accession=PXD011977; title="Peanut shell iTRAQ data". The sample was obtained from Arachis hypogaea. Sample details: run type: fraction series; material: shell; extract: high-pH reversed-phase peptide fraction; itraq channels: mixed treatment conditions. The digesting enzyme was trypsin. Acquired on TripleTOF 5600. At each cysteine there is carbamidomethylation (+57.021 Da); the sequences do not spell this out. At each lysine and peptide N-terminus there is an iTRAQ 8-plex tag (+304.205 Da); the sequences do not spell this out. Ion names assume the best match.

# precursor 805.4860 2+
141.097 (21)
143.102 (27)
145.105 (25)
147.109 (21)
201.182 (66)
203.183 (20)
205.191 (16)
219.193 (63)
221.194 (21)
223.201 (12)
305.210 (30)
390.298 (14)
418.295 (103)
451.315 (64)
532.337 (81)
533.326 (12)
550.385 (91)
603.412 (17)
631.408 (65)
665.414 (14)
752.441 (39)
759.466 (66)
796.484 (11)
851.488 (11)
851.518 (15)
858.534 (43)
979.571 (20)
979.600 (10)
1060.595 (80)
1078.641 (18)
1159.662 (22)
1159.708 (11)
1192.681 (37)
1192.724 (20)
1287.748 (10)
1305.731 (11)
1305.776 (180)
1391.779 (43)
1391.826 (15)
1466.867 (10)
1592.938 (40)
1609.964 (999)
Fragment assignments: 451.315: y1+ +K, 550.385: y2+ +V, 665.414: y3+ +D, 752.441: y4+ +S, 851.518: y5+ +V, 979.571: y6+ +Q, 1078.641: y7+ +V, 1192.681: y8+ +N, 418.295: b1+ +L, 532.337: b2+ +N, 631.408: b3+ +V, 759.466: b4+ +Q, 858.534: b5+ +V, 1060.595: b7+ +SD, 1159.662: b8+ +V, 390.298: a1+, 603.412: a3+, 796.484: precursor-H2O++, 1609.964: precursor+, 305.210: cleaved tag
Interpretation: LNVQVSDVK
Assignment confidence: confident, 99%
Alternatives: nothing close
Chemical formula: C57[13C]14H124N18[15N]2O21; Monoisotopic mass: 1608.9660 Da; Error: -5.3 ppm; Explained intensity: 73%; Bonds covered: 8 of 8; Neutral mass: 1608.957 Da